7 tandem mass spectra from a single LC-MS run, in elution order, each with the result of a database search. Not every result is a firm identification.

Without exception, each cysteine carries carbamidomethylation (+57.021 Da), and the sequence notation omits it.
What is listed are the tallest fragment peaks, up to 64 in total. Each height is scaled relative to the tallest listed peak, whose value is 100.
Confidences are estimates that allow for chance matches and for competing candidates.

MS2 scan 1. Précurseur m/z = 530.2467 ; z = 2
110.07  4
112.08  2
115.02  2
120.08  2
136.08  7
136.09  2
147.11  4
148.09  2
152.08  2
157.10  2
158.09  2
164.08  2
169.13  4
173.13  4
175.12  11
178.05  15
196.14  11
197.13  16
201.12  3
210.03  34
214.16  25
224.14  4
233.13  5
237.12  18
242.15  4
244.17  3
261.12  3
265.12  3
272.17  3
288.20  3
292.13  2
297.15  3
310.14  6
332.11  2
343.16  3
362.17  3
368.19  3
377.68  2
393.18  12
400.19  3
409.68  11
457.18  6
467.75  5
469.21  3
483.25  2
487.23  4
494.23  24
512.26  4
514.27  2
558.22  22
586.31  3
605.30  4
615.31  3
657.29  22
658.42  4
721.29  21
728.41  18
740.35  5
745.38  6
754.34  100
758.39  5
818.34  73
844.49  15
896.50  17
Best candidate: QIPYTM[Oxidation]M[Dioxidation]K
Match probability: 0.90
Alternative assignments: none in contention
Matched intensity: 56%
Backbone bonds with an ion: 6 of 7
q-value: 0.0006
Peak assignments: 754.34 is y6-CH4SO, 818.34 is y6, 214.16 is a2, 494.23 is y4-CH4SO, 657.29 is y5-CH4SO, 558.22 is y4, 721.29 is y5, 393.18 is y3-CH4SO, 409.68 is y6^2+, 136.08 is imm. Y, 310.14 is y2, 457.18 is y3, 224.14 is b2-H2O, 242.15 is b2, 147.11 is y1, 362.17 is internal PYT, 292.13 is y2-H2O, 377.68 is y6-CH4SO^2+

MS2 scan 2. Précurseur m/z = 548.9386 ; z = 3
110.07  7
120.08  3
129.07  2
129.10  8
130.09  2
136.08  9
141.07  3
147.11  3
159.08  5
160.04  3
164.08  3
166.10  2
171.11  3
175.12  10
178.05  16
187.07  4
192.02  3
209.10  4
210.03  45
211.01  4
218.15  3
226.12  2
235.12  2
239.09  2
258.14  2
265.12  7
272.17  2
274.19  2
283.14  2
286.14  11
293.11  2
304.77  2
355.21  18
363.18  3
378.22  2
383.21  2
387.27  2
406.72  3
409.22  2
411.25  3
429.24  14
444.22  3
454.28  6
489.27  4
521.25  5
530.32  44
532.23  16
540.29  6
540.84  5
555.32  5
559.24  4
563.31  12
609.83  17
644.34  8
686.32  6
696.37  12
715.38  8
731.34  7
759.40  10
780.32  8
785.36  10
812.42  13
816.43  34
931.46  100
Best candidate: ADVAATGQN[Deamidated]GGFTVHAK
Match probability: 0.90
Alternative assignments: none in contention
Matched intensity: 38%
Backbone bonds with an ion: 9 of 16
Peak assignments: 931.46 is y9, 816.43 is y8, 355.21 is y3, 286.14 is b3, 129.10 is y1-H2O, 110.07 is imm. H, 454.28 is y4, 555.32 is y5, 521.25 is y10-H2O^2+, 159.08 is a2, 187.07 is b2, 218.15 is y2, 120.08 is imm. F, 147.11 is y1, 258.14 is a3, 130.09 is y1-NH3

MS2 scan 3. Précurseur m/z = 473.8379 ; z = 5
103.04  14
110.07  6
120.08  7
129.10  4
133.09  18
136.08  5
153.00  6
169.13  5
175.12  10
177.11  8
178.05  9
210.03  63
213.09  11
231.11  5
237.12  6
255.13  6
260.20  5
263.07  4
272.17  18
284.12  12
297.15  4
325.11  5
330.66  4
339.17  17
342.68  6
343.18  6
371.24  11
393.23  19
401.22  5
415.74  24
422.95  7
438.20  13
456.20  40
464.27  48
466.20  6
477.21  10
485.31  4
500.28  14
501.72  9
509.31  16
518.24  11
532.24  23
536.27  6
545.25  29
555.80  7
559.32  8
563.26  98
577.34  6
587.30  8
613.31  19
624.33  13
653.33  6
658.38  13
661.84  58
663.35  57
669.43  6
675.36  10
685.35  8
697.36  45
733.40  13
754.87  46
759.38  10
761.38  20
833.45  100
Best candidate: HSPPSGPVPDAPDAERVEEHLK as its M+1 isotope
Match probability: 0.90
Alternative assignments: none in contention
Matched intensity: 33%
Backbone bonds with an ion: 9 of 21
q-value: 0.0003
Peak assignments: 563.26 is b6, 661.84 is y11^2+, 754.87 is y13^2+, 697.36 is y12^2+, 545.25 is b6-H2O, 613.31 is y10^2+, 339.17 is internal PPSG, 284.12 is internal PDA, 759.38 is b8, 555.80 is y9^2+, 653.33 is y11-NH3^2+, 110.07 is imm. H, 260.20 is y2, 129.10 is y1-H2O, 330.66 is b7^2+

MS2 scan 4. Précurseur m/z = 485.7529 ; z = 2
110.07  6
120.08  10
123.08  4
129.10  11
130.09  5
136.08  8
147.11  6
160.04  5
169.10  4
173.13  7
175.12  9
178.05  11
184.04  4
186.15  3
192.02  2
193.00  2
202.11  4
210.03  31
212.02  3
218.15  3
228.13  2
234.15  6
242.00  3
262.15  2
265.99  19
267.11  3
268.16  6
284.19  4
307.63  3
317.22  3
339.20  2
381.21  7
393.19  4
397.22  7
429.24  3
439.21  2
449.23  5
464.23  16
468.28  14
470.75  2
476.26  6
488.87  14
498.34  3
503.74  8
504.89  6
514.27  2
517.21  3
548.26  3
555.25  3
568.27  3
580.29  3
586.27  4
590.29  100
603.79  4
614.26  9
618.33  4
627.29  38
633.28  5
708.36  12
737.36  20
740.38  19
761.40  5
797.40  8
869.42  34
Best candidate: [Acetyl]-RYIDFSK
Match probability: 0.70
Alternative assignments: none in contention
Peak assignments: 590.29 is b4, 737.36 is b5, 129.10 is y1-H2O, 120.08 is imm. F, 136.08 is imm. Y, 381.21 is y3, 147.11 is y1, 234.15 is y2, 130.09 is y1-NH3

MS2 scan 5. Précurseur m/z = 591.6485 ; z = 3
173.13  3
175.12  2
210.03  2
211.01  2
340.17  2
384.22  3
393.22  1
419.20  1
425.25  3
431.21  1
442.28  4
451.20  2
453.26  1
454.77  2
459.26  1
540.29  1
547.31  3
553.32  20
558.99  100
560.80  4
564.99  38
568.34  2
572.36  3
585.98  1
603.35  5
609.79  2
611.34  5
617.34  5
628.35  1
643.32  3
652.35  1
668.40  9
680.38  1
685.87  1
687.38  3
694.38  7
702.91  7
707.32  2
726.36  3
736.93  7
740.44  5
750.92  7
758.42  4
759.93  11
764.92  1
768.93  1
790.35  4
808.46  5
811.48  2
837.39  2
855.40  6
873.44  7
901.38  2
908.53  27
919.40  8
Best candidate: RNS[Phospho]LSARPAANLPGLR
Match probability: 0.95
Alternative assignments: none in contention
Matched intensity: 59%
Backbone bonds with an ion: 8 of 15
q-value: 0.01
Peak assignments: 558.99 is p-H3PO4^3+, 908.53 is y9, 759.93 is y15-H3PO4^2+, 668.40 is y13^2+, 702.91 is y14-H3PO4^2+, 694.38 is b14-H3PO4^2+, 750.92 is b15-H3PO4^2+, 740.44 is y7, 603.35 is y12-NH3^2+, 617.34 is b12-H3PO4^2+, 560.80 is b11-H3PO4^2+, 442.28 is y4, 384.22 is b7-H3PO4^2+, 425.25 is y4-NH3, 340.17 is b3-H3PO4, 175.12 is y1, 609.79 is b11^2+, 811.48 is y8, 568.34 is y11^2+, 454.77 is y9^2+, 453.26 is b4-H3PO4, 540.29 is b5-H3PO4, 585.98 is p-NH3^3+

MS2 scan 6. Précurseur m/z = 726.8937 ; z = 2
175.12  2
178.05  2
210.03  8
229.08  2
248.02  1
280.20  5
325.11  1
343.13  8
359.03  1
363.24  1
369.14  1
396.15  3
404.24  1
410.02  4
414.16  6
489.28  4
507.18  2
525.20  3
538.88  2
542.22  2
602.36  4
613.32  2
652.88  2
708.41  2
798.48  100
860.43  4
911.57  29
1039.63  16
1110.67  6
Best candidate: [Acetyl]-ADNAQLPVIGSAVR
Match probability: 0.80
Alternative assignments: none in contention
Peak assignments: 798.48 is y8, 911.57 is y9, 1039.63 is y10, 343.13 is b3, 414.16 is b4, 1110.67 is y11, 602.36 is y6, 489.28 is y5, 396.15 is b4-H2O, 525.20 is b5-NH3, 175.12 is y1, 542.22 is b5, 229.08 is b2, 325.11 is b3-H2O

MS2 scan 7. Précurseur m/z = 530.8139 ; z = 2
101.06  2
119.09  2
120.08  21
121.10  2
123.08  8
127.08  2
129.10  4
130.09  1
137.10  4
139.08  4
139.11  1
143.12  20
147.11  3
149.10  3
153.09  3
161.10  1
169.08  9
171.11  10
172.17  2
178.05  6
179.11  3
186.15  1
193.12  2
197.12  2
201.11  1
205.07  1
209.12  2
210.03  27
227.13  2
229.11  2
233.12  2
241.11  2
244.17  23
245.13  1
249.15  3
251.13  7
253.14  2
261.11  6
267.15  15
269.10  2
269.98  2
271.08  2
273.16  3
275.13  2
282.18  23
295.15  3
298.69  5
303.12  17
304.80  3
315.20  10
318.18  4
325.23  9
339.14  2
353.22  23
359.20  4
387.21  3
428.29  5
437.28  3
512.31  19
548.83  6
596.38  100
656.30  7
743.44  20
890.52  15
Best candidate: AVFFPALAPK
Match probability: 0.99
Alternative assignments: none in contention
Matched intensity: 57%
Backbone bonds with an ion: 7 of 9
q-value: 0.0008
Peak assignments: 596.38 is y6, 353.22 is internal PALA, 244.17 is y2, 282.18 is internal PAL, 120.08 is imm. F, 743.44 is y7, 143.12 is a2, 890.52 is y8, 315.20 is y3, 171.11 is b2, 428.29 is y4, 298.69 is y6^2+, 318.18 is b3, 129.10 is y1-H2O, 147.11 is y1, 130.09 is y1-NH3, 245.13 is internal FP

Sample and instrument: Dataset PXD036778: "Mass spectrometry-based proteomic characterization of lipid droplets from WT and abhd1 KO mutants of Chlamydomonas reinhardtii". Sample species: Chlamydomonas reinhardtii. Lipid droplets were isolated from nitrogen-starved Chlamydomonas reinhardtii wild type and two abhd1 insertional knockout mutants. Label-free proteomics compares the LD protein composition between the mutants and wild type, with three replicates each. Lipid droplets isolated by sucrose gradient flotation from French-press lysed N-starved cells, detergent and salt washed, trypsin digested, nanoLC-MS/MS on Q Exactive HF, label-free. Sample details: material: isolated lipid droplets; treatment: nitrogen starvation; genotype: abhd1-1 knockout. Protease for the digest: trypsin. Analysis was carried out on Q Exactive HF.